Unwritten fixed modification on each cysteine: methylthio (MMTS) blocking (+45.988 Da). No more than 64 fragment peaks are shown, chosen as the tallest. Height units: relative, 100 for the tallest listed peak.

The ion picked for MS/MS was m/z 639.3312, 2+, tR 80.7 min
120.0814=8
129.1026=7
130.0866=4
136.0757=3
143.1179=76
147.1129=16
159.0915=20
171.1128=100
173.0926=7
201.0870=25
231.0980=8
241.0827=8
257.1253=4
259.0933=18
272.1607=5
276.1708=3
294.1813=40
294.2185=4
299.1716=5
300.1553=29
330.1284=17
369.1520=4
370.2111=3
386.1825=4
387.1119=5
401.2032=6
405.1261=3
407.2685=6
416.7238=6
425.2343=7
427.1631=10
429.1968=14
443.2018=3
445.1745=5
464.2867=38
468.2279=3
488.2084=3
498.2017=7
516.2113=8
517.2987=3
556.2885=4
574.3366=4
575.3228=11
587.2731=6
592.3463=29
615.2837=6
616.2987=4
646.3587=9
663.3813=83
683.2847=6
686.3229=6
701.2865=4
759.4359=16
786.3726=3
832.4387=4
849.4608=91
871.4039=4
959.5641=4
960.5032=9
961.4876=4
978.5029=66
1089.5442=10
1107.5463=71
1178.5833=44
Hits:
* VAEEWAQGIFK - 0.99
Molecular formula: C60H88N14O17
Monoisotopic mass: 1276.6452 Da
Precursor error: +2.1 ppm
Bonds covered: 10 of 10
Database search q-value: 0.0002
Protein: Argininosuccinate lyase (Asl, P20673)
Position in protein: 70-80
Precursor neutral mass: 1276.648 Da
Residues the ladder does not order: none
Peaks accounted for: 147.11 y(1)+; 294.18 y(2)+; 407.27 y(3)+; 464.29 y(4)+; 592.35 y(5)+; 663.38 y(6)+; 849.46 y(7)+; 425.23 y(7)++; 978.50 y(8)+; 1107.55 y(9)+; 1178.58 y(10)+; 171.11 b(2)+; 300.16 b(3)+; 429.20 b(4)+; 129.10 y(1)-H2O+; 130.09 y(1)-NH3+; 276.17 y(2)-H2O+; 575.32 y(5)-NH3+; 646.36 y(6)-NH3+; 832.44 y(7)-NH3+; 416.72 y(7)-NH3++; 1089.54 y(9)-H2O+; 143.12 a(2)+; 272.16 a(3)+; 401.20 a(4)+; 173.09 internal AE-CO; 201.09 internal AE; 231.10 internal EE-CO; 241.08 internal EE-H2O; 257.13 internal AQG; 259.09 internal EE; 299.17 internal QGI; 330.13 internal AEE; 370.21 internal AQGI; 386.18 internal WAQ; 427.16 internal EEW-H2O; 443.20 internal WAQG; 445.17 internal EEW; 516.21 internal AEEW; 120.08 imm(F); 159.09 imm(W)

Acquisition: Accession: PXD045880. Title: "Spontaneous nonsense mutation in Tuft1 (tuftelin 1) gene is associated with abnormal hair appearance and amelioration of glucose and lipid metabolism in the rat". Organism(s): Rattus norvegicus. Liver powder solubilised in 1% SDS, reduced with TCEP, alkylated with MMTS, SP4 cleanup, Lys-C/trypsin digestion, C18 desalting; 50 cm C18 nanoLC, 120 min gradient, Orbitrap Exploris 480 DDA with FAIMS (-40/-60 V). Sample details: strain: BXH6 recombinant inbred; material: liver; genotype: wild type. Enzyme used for proteolysis: trypsin. Mass spectrometer Orbitrap Exploris 480, fragmentation HCD.